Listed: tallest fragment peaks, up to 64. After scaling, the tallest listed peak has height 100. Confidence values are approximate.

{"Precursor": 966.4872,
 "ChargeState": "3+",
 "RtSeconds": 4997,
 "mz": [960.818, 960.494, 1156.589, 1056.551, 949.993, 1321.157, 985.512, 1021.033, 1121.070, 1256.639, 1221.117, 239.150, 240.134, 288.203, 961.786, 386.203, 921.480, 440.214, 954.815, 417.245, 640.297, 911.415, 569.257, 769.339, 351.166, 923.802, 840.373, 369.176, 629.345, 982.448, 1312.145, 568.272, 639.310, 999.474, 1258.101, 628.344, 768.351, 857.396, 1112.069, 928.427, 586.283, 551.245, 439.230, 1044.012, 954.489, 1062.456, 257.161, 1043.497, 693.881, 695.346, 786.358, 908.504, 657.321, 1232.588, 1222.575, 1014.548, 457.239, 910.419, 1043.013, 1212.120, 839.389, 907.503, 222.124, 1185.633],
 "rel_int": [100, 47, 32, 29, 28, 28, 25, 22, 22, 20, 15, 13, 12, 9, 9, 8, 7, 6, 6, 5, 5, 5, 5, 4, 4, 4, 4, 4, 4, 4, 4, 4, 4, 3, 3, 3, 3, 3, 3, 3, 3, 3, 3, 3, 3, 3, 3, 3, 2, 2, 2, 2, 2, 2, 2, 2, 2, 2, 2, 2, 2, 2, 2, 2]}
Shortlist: {"QKEAEAEAAAGPTQEELLTEIRDELR": "99%"}
Modified residues: none | Calculated mass: 2896.4414 Da | Precursor mass error: -0.6 ppm | Explained intensity: 89% | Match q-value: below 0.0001 | Protein match: Large-conductance mechanosensitive channel (mscL, A1B4B3) | Taxon: Paracoccus denitrificans | Measured neutral mass: 2896.440 Da | Order not shown by the fragments: P12-E15, E16-D23, L25-R26
Peak annotations:
960.818 precursor-NH3³⁺
960.494 precursor-H2O³⁺
1156.589 y21²⁺
1056.551 y19²⁺
949.993 y16²⁺
1321.157 y24²⁺
985.512 y17²⁺
1021.033 y18²⁺
1121.070 y20²⁺
1256.639 y23²⁺
1221.117 y22²⁺
239.150 b2-H2O
240.134 b2-NH3
288.203 y2
386.203 b3
921.480 y15²⁺
440.214 b4-NH3
417.245 y3
640.297 b6-NH3
911.415 b9-NH3
569.257 b5-NH3
769.339 b7-NH3
923.802 y25³⁺
840.373 b8-NH3
369.176 b3-NH3
982.448 b10-NH3
1312.145 y24-H2O²⁺
568.272 b5-H2O
639.310 b6-H2O
999.474 b10
768.351 b7-H2O
857.396 b8
1112.069 y20-H2O²⁺
928.427 b9
586.283 b5
439.230 b4-H2O
257.161 b2
693.881 y11²⁺
786.358 b7
657.321 b6
1232.588 b23-NH3²⁺
457.239 b4
910.419 b9-H2O
839.389 b8-H2O

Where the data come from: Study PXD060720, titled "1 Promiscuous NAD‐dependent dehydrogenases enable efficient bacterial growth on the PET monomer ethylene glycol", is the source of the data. Material from Paracoccus denitrificans SD1 was analysed. Sample conditions: material: cells. Digestion was done with trypsin. Which instrument and fragmentation? Orbitrap Exploris 480 and HCD.